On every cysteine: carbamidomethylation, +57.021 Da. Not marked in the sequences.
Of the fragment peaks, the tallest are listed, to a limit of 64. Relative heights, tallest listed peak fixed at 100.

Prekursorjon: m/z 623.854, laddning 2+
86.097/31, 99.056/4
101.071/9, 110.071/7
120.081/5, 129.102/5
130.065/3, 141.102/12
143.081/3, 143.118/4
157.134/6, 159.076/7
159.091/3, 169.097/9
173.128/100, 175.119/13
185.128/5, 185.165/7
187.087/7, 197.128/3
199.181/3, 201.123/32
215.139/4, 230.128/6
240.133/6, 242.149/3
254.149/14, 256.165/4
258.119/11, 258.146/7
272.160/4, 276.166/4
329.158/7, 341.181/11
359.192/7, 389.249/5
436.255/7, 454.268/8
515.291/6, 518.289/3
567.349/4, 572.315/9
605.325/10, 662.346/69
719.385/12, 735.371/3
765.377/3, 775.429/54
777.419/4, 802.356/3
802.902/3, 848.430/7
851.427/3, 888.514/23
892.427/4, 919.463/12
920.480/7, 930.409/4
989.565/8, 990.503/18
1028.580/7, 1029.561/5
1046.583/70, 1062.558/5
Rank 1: TVGTLLGSEITR [99%]
Modifications: none; Molecular formula: C53H95N15O19; Bond coverage: 10 of 11; Protein: Glutamate synthase (NADPH/NADH) large chain (RAM_11740, A0A9R0NUF9); Taxon: Amycolatopsis mediterranei; Precursor neutral mass: 1245.693 Da; Residues the ladder does not order: T1-V2
Marked peaks: 175.119 y1, 276.166 y2, 389.249 y3, 518.289 y4, 605.325 y5, 662.346 y6, 775.429 y7, 888.514 y8, 989.565 y9, 1046.583 y10, 201.123 b2, 258.146 b3, 359.192 b4, 1028.580 y10-H2O, 1029.561 y10-NH3, 240.133 b3-H2O, 341.181 b4-H2O, 454.268 b5-H2O, 567.349 b6-H2O, 173.128 a2, 159.076 int(GT), 197.128 int(TL-H2O), 215.139 int(TL), 254.149 int(GTL-H2O), 272.160 int(GTL), 86.097 Imm-L/I
Another precursor seems to contribute: AWAAEFGPSGVR [z=2] - 329.158 b3, 515.291 y5, 572.315 y6, 719.385 y7, 848.430 y8, 919.463 y9, 990.503 y10

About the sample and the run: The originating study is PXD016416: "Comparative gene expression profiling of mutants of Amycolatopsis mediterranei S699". Sample: Amycolatopsis mediterranei S699. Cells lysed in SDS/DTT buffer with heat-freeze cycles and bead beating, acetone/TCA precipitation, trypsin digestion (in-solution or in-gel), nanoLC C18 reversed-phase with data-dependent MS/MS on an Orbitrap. Recorded for this sample: material: cells. The proteins underwent trypsin digestion. Data were collected on Q Exactive.